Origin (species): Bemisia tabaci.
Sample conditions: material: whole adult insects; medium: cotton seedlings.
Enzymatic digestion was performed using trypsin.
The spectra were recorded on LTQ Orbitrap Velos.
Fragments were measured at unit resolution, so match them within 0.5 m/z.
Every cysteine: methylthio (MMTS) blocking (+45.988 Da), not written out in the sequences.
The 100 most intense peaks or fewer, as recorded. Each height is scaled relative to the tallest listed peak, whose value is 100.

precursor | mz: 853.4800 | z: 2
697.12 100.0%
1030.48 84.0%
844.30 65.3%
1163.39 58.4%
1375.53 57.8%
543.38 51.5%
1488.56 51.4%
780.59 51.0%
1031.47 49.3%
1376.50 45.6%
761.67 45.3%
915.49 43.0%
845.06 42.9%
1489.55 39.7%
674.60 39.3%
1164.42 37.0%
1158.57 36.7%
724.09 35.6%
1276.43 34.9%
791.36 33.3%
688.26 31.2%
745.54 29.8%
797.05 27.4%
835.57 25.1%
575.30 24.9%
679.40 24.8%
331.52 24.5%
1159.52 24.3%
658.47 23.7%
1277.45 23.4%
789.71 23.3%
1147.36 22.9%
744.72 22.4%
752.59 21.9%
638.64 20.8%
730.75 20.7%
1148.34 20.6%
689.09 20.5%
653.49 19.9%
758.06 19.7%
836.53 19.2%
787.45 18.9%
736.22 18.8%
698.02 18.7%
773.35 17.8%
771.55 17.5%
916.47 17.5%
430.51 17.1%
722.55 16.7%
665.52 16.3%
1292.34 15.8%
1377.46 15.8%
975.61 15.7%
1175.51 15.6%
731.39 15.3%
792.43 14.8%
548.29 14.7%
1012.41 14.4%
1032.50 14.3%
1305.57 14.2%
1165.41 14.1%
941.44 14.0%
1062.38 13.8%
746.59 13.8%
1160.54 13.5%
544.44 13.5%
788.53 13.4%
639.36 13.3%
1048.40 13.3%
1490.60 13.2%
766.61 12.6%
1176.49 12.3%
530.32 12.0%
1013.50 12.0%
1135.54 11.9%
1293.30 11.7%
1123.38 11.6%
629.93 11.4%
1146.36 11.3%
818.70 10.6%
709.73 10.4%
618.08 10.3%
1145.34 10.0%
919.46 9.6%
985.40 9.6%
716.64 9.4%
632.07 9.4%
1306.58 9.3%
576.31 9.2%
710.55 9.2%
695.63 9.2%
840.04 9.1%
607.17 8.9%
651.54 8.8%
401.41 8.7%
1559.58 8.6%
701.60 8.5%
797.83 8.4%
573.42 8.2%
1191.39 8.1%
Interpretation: LAESFKDKEDIVIAK
Estimated confidence: 90%
PTMs: none | Mass error: +9.2 ppm | Cleavages seen: 14 of 14 | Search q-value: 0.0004 | Observed mass: 1704.945 Da | Order taken from the database: none
Fragment assignments: b5-H2O = 530.32, y5 = 543.38, y5 isotope = 544.44, b5 = 548.29, y11 2+ = 653.49, y6 = 658.47, y12 2+ = 697.12, y13 2+ = 761.67, b7-H2O = 773.35, b14 2+ = 780.59, y7 = 787.45, b7 = 791.36, b7 isotope = 792.43, y14 2+ = 797.05, parent-H2O 2+ = 844.30, y8 = 915.49, y8 isotope = 916.47, b8 = 919.46, y9 = 1030.48, y9 isotope = 1031.47, b9 = 1048.40, b10-NH3 = 1146.36, y10 = 1158.57, y10 isotope = 1159.52, b10 = 1163.39, b10 isotope = 1164.42, b11 = 1276.43, b11 isotope = 1277.45, y11 = 1305.57, y11 isotope = 1306.58, b12 = 1375.53, b12 isotope = 1376.50, b13 = 1488.56, b13 isotope = 1489.55, b14 = 1559.58